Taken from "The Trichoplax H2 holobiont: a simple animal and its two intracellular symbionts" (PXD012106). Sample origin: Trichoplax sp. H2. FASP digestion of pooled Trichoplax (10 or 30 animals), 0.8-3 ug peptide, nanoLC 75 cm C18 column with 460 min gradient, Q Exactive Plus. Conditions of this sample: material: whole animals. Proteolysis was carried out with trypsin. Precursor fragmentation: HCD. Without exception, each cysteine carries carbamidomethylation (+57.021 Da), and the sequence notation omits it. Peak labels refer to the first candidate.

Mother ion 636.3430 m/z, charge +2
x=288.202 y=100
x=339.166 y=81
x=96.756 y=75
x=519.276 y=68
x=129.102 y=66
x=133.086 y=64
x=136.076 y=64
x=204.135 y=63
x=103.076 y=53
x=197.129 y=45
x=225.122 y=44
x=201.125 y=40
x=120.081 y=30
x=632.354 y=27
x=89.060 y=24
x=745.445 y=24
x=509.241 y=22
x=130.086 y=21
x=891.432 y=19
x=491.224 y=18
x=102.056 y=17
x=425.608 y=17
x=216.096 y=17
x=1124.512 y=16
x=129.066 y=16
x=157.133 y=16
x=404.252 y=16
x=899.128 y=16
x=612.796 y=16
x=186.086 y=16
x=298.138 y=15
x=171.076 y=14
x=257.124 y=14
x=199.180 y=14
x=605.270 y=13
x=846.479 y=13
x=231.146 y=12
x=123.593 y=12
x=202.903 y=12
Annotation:
ion	m/z
y_2	204.135
y_4	404.252
y_5	519.276
y_6	632.354
y_7	745.445
y_8	846.479
b_2	225.122
b_3	339.166
y_1-H2O	129.102
y_1-NH3	130.086
b_5-H2O	509.241
a_2	197.129
Candidates: {"[Gln->pyro-Glu]-QLNSTLIDSLGK": "99%"}
Molecular formula: C55H94N14O20; Calculated mass: 1270.6769 Da; Precursor error: -4.3 ppm; Share of listed intensity explained: 40%; Cleavages seen: 8 of 11; From protein: Pericentriolar material 1 protein C-terminal domain-containing protein (TRIADDRAFT_62202, B3SD46); Protein positions: 1110-1121; Precursor neutral mass: 1270.671 Da